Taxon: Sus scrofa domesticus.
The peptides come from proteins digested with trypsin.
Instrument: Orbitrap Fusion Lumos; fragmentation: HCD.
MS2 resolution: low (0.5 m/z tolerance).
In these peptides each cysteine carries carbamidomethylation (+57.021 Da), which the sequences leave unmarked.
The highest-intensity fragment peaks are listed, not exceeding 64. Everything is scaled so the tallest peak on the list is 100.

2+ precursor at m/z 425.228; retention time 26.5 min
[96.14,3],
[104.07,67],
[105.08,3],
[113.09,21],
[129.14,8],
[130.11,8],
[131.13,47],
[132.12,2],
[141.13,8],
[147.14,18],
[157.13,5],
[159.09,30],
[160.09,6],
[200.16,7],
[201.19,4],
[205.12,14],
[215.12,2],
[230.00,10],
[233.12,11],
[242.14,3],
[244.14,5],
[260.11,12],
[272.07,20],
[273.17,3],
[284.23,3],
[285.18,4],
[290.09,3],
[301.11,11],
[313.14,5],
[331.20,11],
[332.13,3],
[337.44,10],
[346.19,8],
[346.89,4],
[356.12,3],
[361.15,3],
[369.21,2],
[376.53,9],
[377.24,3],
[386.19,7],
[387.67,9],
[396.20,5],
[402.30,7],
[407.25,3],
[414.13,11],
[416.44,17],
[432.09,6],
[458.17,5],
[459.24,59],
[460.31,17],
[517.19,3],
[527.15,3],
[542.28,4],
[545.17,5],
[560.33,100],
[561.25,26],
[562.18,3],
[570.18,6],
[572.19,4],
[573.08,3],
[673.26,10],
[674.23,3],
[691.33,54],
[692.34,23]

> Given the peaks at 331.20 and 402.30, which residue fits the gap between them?
Difference 71.10, in line with alanine (A) (residue mass 71.04).

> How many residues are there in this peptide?
Length: 9 residues.

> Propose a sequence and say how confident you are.
GTMTGAALK, 99%

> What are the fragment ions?
560.33 is y6, 104.07 is immonium M, 459.24 is y5, 691.33 is y7, 131.13 is a2, 159.09 is b2, 561.25 is y6 isotope, 692.34 is y7 isotope, 272.07 is b3-H2O, 147.14 is y1, 460.31 is y5 isotope, 416.44 is precursor-H2O++, 260.11 is y2, 331.20 is y3, 141.13 is b2-H2O, 346.19 is y7++, 129.14 is y1-H2O, 402.30 is y4, 572.19 is b7-H2O, 542.28 is y6-H2O, 290.09 is b3, 242.14 is y2-H2O

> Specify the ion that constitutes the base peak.
The ion y6 gives the peak at m/z 560.33; it corresponds to the last 6 residues (TGAALK), charge 1+.